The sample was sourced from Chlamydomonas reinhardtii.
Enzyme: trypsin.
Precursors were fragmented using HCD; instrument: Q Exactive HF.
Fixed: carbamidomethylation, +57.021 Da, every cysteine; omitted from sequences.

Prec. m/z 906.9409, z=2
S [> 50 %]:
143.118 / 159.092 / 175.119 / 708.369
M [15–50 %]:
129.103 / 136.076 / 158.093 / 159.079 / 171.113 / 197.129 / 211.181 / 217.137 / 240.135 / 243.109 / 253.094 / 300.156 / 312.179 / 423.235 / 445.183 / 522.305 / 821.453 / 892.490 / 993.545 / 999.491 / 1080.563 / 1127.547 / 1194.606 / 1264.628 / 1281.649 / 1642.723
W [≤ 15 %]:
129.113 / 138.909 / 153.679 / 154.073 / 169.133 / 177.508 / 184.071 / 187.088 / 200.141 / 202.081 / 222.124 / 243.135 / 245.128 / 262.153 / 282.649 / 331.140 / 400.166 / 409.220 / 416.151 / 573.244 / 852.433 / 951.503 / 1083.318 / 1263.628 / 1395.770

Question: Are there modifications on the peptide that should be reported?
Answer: No, nothing to report.

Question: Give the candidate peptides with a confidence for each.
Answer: SGWNQIQFNLSDFTR
Estimated probability: 0.99
Other possibilities: none in contention

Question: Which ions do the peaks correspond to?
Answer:
- y1, 175.119
- y3, 423.235
- y8, 999.491
- y9, 1127.547
- b3, 331.140
- b4, 445.183
- b5, 573.244
- y1-NH3, 158.093
- imm. R, 129.113
- imm. W, 159.092